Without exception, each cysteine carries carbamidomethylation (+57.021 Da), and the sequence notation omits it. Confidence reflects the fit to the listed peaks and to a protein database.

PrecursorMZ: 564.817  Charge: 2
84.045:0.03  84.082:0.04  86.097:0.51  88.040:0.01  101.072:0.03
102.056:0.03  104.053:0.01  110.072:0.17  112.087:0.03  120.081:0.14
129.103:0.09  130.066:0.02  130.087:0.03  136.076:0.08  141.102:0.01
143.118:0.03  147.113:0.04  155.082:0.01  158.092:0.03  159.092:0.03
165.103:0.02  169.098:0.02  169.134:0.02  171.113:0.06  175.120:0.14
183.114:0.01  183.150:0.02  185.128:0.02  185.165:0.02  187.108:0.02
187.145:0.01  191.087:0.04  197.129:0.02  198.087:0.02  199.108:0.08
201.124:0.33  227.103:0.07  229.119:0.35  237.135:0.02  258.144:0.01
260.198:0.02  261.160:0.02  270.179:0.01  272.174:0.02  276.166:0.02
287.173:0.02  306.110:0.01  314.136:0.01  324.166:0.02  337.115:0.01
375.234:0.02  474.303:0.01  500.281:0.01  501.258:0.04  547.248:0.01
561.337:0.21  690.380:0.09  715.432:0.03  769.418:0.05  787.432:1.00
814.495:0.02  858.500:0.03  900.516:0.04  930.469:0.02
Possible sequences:
1) DLLPESVVTR, 99%
Modified residues: none; Monoisotopic mass: 1127.6186 Da; Explained intensity: 70%; Bond coverage: 8 of 9; Precursor neutral mass: 1127.619 Da
Peak assignments:
| m/z | ion |
|---|---|
| 84.045 | imm(E-H2O) |
| 86.097 | imm(L/I) |
| 88.040 | a1 |
| 102.056 | imm(E) |
| 112.087 | imm(R-NH3) |
| 158.092 | y1-NH3 |
| 169.098 | int SV-H2O |
| 175.120 | y1 |
| 187.108 | int SV |
| 199.108 | int PE-CO |
| 201.124 | a2 |
| 227.103 | int PE |
| 229.119 | b2 |
| 276.166 | y2 |
| 314.136 | int PES |
| 375.234 | y3 |
| 474.303 | y4 |
| 561.337 | y5 |
| 690.380 | y6 |
| 769.418 | y7-H2O |
| 787.432 | y7 |
| 900.516 | y8 |

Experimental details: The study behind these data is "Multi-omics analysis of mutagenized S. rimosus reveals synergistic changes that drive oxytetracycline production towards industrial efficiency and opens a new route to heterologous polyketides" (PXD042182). The sample comes from Streptomyces rimosus subsp. rimosus. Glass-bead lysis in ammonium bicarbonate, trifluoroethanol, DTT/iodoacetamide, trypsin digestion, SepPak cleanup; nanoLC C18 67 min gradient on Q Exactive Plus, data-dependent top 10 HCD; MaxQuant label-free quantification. Proteolysis: trypsin. These are deconvoluted peaks, so an ion of higher charge, the precursor included, can appear at its 1+ m/z.